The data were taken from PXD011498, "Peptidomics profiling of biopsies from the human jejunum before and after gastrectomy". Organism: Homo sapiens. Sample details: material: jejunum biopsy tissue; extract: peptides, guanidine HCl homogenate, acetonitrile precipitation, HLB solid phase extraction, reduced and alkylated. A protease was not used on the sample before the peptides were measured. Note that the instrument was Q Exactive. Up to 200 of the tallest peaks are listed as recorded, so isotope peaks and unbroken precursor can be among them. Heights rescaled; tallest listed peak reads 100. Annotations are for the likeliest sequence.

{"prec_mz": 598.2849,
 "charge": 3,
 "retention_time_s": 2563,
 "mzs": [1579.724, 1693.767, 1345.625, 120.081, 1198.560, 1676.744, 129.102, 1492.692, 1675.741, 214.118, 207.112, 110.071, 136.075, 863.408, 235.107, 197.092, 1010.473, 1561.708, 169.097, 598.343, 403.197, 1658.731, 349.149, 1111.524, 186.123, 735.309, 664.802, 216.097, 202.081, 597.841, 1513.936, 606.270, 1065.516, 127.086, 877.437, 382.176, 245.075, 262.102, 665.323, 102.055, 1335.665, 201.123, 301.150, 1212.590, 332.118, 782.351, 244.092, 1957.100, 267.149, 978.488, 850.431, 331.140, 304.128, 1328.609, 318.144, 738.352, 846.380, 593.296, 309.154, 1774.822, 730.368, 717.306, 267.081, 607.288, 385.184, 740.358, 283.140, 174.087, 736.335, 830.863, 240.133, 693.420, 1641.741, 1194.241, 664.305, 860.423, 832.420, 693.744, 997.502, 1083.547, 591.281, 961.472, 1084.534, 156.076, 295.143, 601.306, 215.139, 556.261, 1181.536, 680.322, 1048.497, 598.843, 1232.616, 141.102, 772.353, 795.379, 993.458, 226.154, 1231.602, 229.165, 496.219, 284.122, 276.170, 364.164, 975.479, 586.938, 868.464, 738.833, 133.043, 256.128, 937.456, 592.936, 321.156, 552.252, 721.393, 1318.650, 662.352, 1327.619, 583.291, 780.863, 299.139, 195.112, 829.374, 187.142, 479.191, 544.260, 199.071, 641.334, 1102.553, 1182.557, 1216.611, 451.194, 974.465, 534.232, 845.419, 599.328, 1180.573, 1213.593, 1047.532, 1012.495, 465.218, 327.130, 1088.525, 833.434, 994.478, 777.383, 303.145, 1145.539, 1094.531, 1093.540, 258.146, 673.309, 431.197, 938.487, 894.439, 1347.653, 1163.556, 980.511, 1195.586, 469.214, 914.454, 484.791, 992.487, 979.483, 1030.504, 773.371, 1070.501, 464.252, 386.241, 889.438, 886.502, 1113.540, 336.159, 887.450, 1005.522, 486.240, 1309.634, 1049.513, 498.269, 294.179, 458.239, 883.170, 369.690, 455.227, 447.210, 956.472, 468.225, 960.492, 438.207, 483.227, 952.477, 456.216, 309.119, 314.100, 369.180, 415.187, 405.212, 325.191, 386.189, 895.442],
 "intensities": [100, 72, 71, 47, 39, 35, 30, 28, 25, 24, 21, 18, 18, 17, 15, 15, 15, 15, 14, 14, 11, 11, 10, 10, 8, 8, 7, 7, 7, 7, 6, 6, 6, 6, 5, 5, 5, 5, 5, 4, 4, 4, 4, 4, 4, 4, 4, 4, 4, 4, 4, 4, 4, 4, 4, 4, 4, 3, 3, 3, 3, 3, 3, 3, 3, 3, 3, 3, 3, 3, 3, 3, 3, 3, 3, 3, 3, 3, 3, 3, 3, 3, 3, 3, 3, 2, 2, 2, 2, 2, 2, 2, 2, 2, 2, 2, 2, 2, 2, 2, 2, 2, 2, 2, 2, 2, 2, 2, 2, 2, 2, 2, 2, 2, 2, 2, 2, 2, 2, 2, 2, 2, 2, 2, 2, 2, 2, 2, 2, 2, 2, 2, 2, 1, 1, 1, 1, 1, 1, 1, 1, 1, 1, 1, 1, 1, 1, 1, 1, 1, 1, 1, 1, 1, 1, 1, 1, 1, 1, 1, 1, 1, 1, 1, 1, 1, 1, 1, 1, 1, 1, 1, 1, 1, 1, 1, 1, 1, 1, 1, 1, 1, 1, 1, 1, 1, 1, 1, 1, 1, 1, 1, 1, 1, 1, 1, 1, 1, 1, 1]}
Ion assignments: 262.102 y2 +QD, 606.270 y5 +KES, 735.309 y6 +E, 863.408 y7 +K, 1010.473 y8 +F, 1111.524 y9 +T, 556.261 y9²⁺, 1198.560 y10 +S, 1345.625 y11 +F, 673.309 y11²⁺, 1492.692 y12 +F, 1579.724 y13 +S, 1693.767 y14 +N, 214.118 b2 +VN, 301.150 b3 +S, 244.092 y2-H2O, 245.075 y2-NH3, 717.306 y6-H2O, 846.380 y7-NH3, 993.458 y8-NH3, 1181.536 y10-NH3, 1327.619 y11-H2O, 1328.609 y11-NH3, 664.802 y11-NH3²⁺, 1561.708 y13-H2O, 1675.741 y14-H2O, 1676.744 y14-NH3, 197.092 b2-NH3, 283.140 b3-H2O, 284.122 b3-NH3, 664.305 b6-H2O, 186.123 a2, 174.087 NS-CO internal, 202.081 NS internal, 207.112 SF-CO internal, 216.097 SQ internal, 235.107 SF internal, 240.133 KE-H2O internal, 258.146 KE internal, 267.149 FF-CO internal, 276.170 FK internal, 295.143 FF internal, 331.140 NSF-H2O internal, 349.149 NSF internal, 364.164 SFF-H2O internal, 382.176 SFF internal, 386.241 KEK internal, 405.212 FKE internal, 464.252 STFK internal, 496.219 NSFF internal, 102.055 immonium E, 120.081 immonium F
Putative peptide: VNSFFSTFKEKESQD
Est. probability: 99%
Mods: none
Formula: C80H117N19O28
Precursor mass error: +0.7 ppm
Explained intensity: 64%
Backbone bonds with an ion: 11 of 14
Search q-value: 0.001
From protein: Apolipoprotein A-IV (APOA4, P06727)
Protein positions: 351-365
Precursor neutral mass: 1791.833 Da
Order not fixed by the main ion series: K11-S13, Q14-D15